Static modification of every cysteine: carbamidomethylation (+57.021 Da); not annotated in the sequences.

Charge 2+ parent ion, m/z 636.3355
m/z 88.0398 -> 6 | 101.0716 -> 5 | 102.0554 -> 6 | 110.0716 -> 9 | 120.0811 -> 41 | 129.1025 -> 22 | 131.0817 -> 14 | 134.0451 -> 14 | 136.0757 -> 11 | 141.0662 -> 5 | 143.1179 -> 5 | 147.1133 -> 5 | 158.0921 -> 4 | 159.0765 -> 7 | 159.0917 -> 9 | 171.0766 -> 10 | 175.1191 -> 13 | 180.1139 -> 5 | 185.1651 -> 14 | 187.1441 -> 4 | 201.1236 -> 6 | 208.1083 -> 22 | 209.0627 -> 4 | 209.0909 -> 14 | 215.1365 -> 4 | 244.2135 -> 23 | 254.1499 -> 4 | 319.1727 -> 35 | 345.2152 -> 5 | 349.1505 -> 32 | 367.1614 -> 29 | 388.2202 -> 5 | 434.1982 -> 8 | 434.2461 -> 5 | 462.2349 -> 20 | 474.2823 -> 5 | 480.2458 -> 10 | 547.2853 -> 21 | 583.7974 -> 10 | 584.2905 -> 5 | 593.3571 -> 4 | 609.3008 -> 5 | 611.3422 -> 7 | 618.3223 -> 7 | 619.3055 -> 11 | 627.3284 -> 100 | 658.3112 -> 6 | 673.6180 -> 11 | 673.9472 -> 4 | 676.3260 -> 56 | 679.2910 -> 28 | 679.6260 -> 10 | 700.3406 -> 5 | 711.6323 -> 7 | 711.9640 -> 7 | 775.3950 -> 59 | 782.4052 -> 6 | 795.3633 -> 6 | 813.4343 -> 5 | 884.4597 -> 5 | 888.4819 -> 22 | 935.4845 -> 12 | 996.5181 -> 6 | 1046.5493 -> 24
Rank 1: QPGTLVEIDSGR - 0.99
Mods: none
Molecular formula: C53H90N16O20
Precursor error: +3.7 ppm
Share of listed intensity explained: 54%
Bond coverage: 8 of 11
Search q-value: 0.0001
Precursor neutral mass: 1270.656 Da
Order taken from the database: Q1-P2, G3-T4, S10-G11
Annotation:
| m/z | ion |
|---|---|
| 88.0398 | imm. D |
| 101.0716 | a(1) |
| 102.0554 | imm. E |
| 131.0817 | int GT-28 |
| 141.0662 | int GT-18 |
| 158.0921 | y(1)-17 |
| 159.0765 | int GT |
| 175.1191 | y(1) |
| 208.1083 | b(2)-18 |
| 209.0909 | b(2)-17 |
| 319.1727 | y(3) |
| 367.1614 | b(4)-17 |
| 434.1982 | y(4) |
| 480.2458 | b(5)-17 |
| 547.2853 | y(5) |
| 627.3284 | parent-18(2+) |
| 658.3112 | y(6)-18 |
| 676.3260 | y(6) |
| 775.3950 | y(7) |
| 888.4819 | y(8) |
| 935.4845 | b(9)-18 |
| 1046.5493 | y(10) |

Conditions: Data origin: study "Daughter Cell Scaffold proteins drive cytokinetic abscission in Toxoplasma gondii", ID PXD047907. The sample was sourced from Toxoplasma gondii GT1. The sample was digested using trypsin. Instrument | Q Exactive.